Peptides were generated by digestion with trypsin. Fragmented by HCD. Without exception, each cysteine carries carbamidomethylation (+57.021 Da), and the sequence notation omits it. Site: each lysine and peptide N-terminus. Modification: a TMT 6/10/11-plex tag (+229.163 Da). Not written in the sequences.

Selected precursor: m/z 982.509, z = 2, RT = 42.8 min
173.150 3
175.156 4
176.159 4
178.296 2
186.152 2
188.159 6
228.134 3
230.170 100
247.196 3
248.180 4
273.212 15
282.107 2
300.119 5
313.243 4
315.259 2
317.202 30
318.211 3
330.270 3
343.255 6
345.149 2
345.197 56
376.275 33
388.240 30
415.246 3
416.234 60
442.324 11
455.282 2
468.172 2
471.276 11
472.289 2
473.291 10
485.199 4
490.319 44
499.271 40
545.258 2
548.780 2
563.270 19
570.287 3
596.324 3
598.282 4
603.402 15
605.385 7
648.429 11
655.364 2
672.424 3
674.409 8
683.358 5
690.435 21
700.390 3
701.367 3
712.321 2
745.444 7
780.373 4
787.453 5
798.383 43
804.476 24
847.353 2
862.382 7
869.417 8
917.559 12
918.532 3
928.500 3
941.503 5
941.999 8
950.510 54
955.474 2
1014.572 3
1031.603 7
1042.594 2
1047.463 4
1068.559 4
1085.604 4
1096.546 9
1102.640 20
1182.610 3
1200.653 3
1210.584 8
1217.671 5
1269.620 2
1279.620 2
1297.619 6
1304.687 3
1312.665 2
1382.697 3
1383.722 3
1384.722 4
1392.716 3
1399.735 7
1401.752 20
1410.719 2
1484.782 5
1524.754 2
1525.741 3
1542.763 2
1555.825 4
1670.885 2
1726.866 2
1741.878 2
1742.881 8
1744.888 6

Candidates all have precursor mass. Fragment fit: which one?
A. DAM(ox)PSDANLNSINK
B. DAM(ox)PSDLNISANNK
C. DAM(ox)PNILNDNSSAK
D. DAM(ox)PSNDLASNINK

Answer: A

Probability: 99%
Identified fragments: y1+ +K (376.275); y2+ +N (490.319); y3+ +I (603.402); y4+ +S (690.435); y5+ +N (804.476); y6+ +L (917.559); y7+ +N (1031.603); y8+ +A (1102.640); y9+ +D (1217.671); y11+ +PS (1401.752); b1+ +D (345.197); b2+ +A (416.234); b3+ +M(ox) (563.270); b6+ +PSD (862.382); b8+ +AN (1047.463); y2-NH3+ (473.291); y4-H2O+ (672.424); y5-NH3+ (787.453); y7-NH3+ (1014.572); y11-NH3+ (1384.722); y12-CH4SO+ (1484.782); y13-CH4SO+ (1555.825); b3-CH4SO+ (499.271); b3-H2O+ (545.258); b4-CH4SO+ (596.324); b5-CH4SO+ (683.358); b6-CH4SO+ (798.383); b7-CH4SO+ (869.417); b9-CH4SO+ (1096.546); b10-CH4SO+ (1210.584); b11-CH4SO+ (1297.619); b13-CH4SO+ (1524.754); a1+ (317.202); a2+ (388.240); prec-CH4SO++ (950.510); NL internal (228.134); PSD-H2O internal (282.107); PSD internal (300.119); PSDAN internal (485.199); PSDANL internal (598.282); intact tag (230.170)